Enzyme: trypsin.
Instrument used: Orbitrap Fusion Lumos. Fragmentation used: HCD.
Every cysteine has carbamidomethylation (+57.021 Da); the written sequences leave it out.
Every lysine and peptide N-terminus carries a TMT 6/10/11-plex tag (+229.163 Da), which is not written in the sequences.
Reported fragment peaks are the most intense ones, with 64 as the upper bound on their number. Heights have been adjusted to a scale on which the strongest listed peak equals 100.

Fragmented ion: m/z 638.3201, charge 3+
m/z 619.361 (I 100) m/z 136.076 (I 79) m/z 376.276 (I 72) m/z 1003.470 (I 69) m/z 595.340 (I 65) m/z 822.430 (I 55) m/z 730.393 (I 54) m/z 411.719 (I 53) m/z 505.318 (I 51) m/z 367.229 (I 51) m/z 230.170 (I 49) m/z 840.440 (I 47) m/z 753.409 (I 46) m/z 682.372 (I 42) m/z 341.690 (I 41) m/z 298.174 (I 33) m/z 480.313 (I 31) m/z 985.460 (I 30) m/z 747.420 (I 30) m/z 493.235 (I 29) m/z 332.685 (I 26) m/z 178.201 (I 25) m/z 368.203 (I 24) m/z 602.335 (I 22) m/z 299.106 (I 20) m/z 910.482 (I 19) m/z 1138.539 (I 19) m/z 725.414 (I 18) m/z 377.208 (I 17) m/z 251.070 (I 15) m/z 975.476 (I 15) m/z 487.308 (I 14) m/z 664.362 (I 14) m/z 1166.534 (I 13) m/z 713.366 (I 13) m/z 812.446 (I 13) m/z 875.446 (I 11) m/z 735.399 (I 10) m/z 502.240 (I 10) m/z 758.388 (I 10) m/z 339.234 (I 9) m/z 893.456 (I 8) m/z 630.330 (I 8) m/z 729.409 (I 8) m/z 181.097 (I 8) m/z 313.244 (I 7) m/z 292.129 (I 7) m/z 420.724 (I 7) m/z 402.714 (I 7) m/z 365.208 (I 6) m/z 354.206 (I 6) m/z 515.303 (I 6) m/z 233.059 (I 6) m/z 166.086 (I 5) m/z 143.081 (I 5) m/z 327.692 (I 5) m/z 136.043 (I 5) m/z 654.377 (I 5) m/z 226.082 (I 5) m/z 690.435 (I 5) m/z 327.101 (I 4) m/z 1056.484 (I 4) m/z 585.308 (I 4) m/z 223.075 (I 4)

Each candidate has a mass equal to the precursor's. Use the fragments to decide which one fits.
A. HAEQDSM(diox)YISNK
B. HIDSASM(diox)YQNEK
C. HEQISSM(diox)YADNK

B: HIDSASM(diox)YQNEK. Number of matched b and y ions: 3 for A, 18 for B and 2 for C.

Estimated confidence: 0.90
Marked peaks: 376.276 = y1, 505.318 = y2, 619.361 = y3, 747.420 = y4, 910.482 = y5, 367.229 = b1, 480.313 = b2, 595.340 = b3, 298.174 = b3++, 682.372 = b4, 341.690 = b4++, 753.409 = b5, 377.208 = b5++, 840.440 = b6, 420.724 = b6++, 1003.470 = b7, 502.240 = b7++, 1166.534 = b8, 487.308 = y2-H2O, 602.335 = y3-NH3, 729.409 = y4-H2O, 730.393 = y4-NH3, 365.208 = y4-H2O++, 893.456 = y5-NH3, 1056.484 = y6-NH3, 664.362 = b4-H2O, 332.685 = b4-H2O++, 735.399 = b5-H2O, 368.203 = b5-H2O++, 822.430 = b6-H2O, 411.719 = b6-H2O++, 985.460 = b7-H2O, 493.235 = b7-H2O++, 339.234 = a1, 654.377 = a4, 725.414 = a5, 812.446 = a6, 975.476 = a7, 1138.539 = a8, 223.075 = internal SM(diox)-CO, 233.059 = internal SM(diox)-H2O, 251.070 = internal SM(diox), 292.129 = internal YQ, 299.106 = internal M(diox)Y-CO, 327.101 = internal M(diox)Y, 136.076 = imm(Y), 230.170 = cleaved tag